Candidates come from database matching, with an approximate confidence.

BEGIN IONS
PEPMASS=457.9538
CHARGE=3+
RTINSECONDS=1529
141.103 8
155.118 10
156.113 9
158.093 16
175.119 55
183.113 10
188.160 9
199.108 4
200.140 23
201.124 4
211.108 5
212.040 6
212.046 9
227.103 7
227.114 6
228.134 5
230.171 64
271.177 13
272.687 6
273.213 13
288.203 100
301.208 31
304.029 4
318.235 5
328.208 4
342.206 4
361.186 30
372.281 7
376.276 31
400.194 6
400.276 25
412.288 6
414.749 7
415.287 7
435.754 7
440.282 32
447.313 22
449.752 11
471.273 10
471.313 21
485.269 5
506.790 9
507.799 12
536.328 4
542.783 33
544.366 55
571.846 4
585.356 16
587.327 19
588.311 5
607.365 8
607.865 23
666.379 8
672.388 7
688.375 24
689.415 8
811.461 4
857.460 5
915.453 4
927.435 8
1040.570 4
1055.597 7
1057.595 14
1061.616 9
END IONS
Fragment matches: tag ion (230.171), y3++ (272.687), a1+ (273.213), b1+ (301.208), a2+ (372.281), y1+ (376.276), b2+ (400.276), b6++ (414.749), y2+ (447.313), b3+ (471.313), y8++ (536.328), y3+ (544.366), b4+ (585.356), b5+ (672.388), b6-NH3+ (811.461)
Ranked matches: {"(tmt)-AVANSRPAK(tmt)": "very strong, 99%"}
Modified residues: a TMT 6/10/11-plex tag on the N-terminus and a TMT 6/10/11-plex tag on K9
Precursor error: -0.3 ppm
Intensity explained: 33%
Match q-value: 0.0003
Protein: Vinculin (Vcl, Q64727)
Taxon: Mus musculus
Residues whose order the peaks leave open: none

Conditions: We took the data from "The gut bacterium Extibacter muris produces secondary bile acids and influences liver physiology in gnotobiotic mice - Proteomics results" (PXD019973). This one is from Mus musculus. Protein cleavage by trypsin. Instrument: Q Exactive HF.